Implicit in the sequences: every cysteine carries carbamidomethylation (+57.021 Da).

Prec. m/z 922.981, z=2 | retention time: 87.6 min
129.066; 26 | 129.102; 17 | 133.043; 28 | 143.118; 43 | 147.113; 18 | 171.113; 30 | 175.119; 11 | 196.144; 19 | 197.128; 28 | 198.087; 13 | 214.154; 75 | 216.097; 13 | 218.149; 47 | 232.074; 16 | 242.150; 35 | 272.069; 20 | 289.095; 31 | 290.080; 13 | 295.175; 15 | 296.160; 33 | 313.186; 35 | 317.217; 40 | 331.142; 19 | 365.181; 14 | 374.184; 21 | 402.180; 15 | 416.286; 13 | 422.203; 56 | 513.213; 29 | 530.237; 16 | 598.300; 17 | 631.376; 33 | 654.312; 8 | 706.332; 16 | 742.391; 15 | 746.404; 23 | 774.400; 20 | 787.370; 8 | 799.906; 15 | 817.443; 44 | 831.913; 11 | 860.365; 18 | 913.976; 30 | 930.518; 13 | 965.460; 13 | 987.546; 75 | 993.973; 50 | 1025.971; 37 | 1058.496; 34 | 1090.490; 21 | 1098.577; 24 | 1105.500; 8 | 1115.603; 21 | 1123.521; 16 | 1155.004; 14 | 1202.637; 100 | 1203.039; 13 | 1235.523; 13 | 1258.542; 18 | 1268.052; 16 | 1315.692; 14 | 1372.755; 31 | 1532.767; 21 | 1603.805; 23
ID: QIACGISQGLADNTVVAK 99%
Modifications: only the fixed ones; Chemical formula: C77H133N23O27S; Calculated mass: 1843.9462 Da; From protein: Threonine--tRNA ligase 1, cytoplasmic (Tars1, Q9D0R2); Location: 103-120; Species: Mus musculus; Neutral mass: 1843.947 Da; Termini: one end was not made by the enzyme
Fragment ions:
m/z 129.102: y1-H2O+
m/z 133.043: C(cam) immonium
m/z 143.118: int. GI-CO
m/z 147.113: y1+
m/z 171.113: int. GI
m/z 198.087: int. SQ-H2O
m/z 214.154: a2+
m/z 216.097: int. SQ
m/z 218.149: y2+
m/z 232.074: int. AC
m/z 242.150: b2+
m/z 289.095: int. ACG
m/z 295.175: b3-H2O+
m/z 296.160: b3-NH3+
m/z 313.186: b3+
m/z 317.217: y3+
m/z 331.142: int. CGI
m/z 402.180: int. IACG
m/z 416.286: y4+
m/z 513.213: b5-NH3+
m/z 530.237: b5+
m/z 631.376: y6+
m/z 746.404: y7+
m/z 817.443: y8+
m/z 913.976: precursor-H2O++
m/z 930.518: y9+
m/z 987.546: y10+
m/z 1098.577: y11-NH3+
m/z 1115.603: y11+
m/z 1202.637: y12+
m/z 1372.755: y14+
m/z 1532.767: y15+
m/z 1603.805: y16+

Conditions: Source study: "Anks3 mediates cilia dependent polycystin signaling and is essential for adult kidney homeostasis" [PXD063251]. The sample is from Mus musculus. Digestion enzyme: trypsin. The experiment used Q Exactive Plus as its mass spectrometer.